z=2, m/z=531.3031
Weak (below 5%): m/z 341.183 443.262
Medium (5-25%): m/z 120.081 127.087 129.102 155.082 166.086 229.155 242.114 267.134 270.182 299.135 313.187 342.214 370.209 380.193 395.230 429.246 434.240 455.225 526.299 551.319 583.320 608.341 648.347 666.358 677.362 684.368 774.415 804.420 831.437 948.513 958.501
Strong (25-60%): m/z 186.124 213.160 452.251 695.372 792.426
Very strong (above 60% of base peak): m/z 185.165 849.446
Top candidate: LVGPSGVGKTF
Confidence: 0.99
Modifications: none | Monoisotopic mass: 1060.5917 Da | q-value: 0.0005 | From protein: ATP-dependent Clp protease ATP-binding subunit clpX-like, mitochondrial (CELE_D2030.2, P90788) | Taxon: Caenorhabditis elegans | Observed mass: 1060.592 Da
Peak assignments: 120.08 imm(F), 127.09 internal-GP-CO, 155.08 internal-GP, 166.09 y1, 185.17 a2, 186.12 internal-GK, 213.16 b2, 242.11 internal-GPS, 267.13 y2, 270.18 b3, 299.14 internal-GPSG, 341.18 internal-VGPS, 342.21 internal-GVGK, 395.23 y3, 434.24 y4-H2O, 452.25 y4, 526.30 internal-PSGVGK, 551.32 y5, 608.34 y6, 677.36 y7-H2O, 695.37 y7, 774.42 y8-H2O, 792.43 y8, 831.44 y9-H2O, 849.45 y9, 948.51 y10

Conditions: This one is from Caenorhabditis elegans. Sample details: strain: syp-4::ha(ie29); gfp::cosa-1(meIs8); genotype: HA-tagged SYP-4, GFP-tagged COSA-1; material: meiotic nuclei from germline; time: young adult (48 hours after L1); medium: peptone-enriched nematode growth medium with E. coli OP50; treatment: bait: anti-HA antibody (SYP-4::HA); extract: anti-HA immunoprecipitation, in-gel digestion. Digestion enzyme: chymotrypsin.